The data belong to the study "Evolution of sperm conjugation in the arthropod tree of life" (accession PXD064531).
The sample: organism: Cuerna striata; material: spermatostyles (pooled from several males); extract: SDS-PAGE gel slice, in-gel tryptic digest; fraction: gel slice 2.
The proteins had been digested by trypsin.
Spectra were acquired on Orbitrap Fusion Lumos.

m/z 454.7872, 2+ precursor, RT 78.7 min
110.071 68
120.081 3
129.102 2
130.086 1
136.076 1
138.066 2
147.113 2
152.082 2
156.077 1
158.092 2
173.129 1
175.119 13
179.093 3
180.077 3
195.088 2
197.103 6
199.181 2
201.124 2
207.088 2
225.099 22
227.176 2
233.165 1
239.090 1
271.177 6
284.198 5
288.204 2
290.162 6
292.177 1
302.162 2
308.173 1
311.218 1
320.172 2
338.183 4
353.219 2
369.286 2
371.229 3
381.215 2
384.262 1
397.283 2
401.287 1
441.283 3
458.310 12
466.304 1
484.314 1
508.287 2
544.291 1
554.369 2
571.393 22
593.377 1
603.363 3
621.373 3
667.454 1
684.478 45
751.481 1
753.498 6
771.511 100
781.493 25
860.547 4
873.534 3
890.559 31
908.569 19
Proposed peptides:
  HSLVAILR | 0.75
Assigned peaks:
| m/z | ion |
|---|---|
| 771.511 | y7 |
| 110.071 | H immonium |
| 684.478 | y6 |
| 225.099 | b2 |
| 571.393 | y5 |
| 908.569 | precursor |
| 175.119 | y1 |
| 197.103 | a2 |
| 271.177 | y2-NH3 |
| 753.498 | y7-H2O |
| 284.198 | LVA internal |
| 338.183 | b3 |
| 371.229 | SLVA internal |
| 621.373 | b6 |
| 603.363 | b6-H2O |
| 288.204 | y2 |
| 207.088 | b2-H2O |
| 201.124 | SL internal |
| 158.092 | y1-NH3 |
| 508.287 | b5 |
| 199.181 | IL-CO internal |
| 227.176 | IL internal |
| 554.369 | y5-NH3 |
| 320.172 | b3-H2O |
| 397.283 | LVAI internal |
| 667.454 | y6-NH3 |
| 173.129 | SL-CO internal |
| 401.287 | y3 |
| 384.262 | y3-NH3 |
| 593.377 | a6 |